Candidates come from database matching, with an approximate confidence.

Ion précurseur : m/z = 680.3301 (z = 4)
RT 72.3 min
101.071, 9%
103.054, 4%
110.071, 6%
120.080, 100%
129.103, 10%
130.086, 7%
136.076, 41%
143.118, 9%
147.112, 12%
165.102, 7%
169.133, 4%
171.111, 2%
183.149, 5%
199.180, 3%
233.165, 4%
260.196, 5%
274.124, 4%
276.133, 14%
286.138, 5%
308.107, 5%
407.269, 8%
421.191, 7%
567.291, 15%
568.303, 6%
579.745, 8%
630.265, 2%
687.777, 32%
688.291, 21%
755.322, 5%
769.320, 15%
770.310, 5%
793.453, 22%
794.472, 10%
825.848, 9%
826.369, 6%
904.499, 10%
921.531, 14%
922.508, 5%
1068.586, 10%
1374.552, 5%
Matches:
1) SEHGNRFDTNTDYLFQLLC(+57.02)FLK (near certain)
Molecular formula: C122H180N32O37S; Calculated monoisotopic mass: 2717.2908 Da; Explained intensity: 75%; Protein: NADH dehydrogenase [ubiquinone] iron-sulfur protein 3 (NAD9, Q95748); Neutral mass: 2717.291 Da; Order not fixed by the main ion series: S1-N10
Fragment ions: 147.112 y1 | 260.196 y2 | 407.269 y3 | 567.291 y4 | 793.453 y6 | 921.531 y7 | 1068.586 y8 | 579.745 b10^2 | 630.265 b11^2 | 1374.552 b12 | 687.777 b12^2 | 769.320 b13^2 | 825.848 b14^2 | 129.103 y1-H2O | 130.086 y1-NH3 | 904.499 y7-NH3 | 276.133 int(FQ) | 101.071 Q immonium | 110.071 H immonium | 120.080 F immonium | 136.076 Y immonium

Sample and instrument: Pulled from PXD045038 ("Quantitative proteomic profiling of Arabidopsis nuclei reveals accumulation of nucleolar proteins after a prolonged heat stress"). The sample was prepared from Arabidopsis thaliana. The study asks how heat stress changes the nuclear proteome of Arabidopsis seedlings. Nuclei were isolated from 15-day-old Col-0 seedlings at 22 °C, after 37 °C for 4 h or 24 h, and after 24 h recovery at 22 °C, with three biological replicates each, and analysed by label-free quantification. Experimental condition: strain: Col-0; material: seedling nuclei; time: 15-day-old seedlings; medium: MS medium with 1% sucrose; extract: nuclear protein extract. Proteolysis was carried out with trypsin. Recorded on Q Exactive Plus.